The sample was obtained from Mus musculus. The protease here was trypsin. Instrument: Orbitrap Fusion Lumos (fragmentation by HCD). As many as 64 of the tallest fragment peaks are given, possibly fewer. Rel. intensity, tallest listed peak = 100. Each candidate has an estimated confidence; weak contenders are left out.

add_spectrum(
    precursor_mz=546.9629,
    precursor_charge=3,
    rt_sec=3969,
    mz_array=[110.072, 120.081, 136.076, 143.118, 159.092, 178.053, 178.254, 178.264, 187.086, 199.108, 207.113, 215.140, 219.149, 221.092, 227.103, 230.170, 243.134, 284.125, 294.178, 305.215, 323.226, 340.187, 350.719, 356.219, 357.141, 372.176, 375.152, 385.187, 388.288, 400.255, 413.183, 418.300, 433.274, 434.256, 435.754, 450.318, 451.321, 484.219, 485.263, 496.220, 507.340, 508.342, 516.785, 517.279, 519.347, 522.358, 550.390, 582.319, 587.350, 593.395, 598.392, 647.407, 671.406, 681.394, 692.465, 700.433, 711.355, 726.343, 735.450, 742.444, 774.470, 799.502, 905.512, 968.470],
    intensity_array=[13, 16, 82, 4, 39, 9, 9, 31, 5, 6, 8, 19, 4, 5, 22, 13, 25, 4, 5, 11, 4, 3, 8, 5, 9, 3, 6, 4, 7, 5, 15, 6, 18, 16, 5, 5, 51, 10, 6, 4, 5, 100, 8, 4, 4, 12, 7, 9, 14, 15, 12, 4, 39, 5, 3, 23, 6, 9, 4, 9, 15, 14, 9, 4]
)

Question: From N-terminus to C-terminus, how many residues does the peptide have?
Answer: The peptide has 11 residues.

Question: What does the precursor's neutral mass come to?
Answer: Computed: 1637.867 Da. Method: (m/z − 1.00728) × 3.

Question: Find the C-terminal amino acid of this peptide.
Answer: Lysine, symbol K.

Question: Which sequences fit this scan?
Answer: LEIEPEWAYGK[+304.2071] - 0.99

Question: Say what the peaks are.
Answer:
- imm Y, 136.076
- imm W, 159.092
- internal EP-28, 199.108
- a2, 215.140
- internal YG, 221.092
- internal EP, 227.103
- b2, 243.134
- intact tag, 305.215
- internal IEP, 340.187
- b3, 356.219
- internal EIE, 372.176
- internal PEW, 413.183
- y1, 451.321
- internal PEWA, 484.219
- b4, 485.263
- y2, 508.342
- b5, 582.319
- y3, 671.406
- b6, 711.355
- y4, 742.444
- b8, 968.470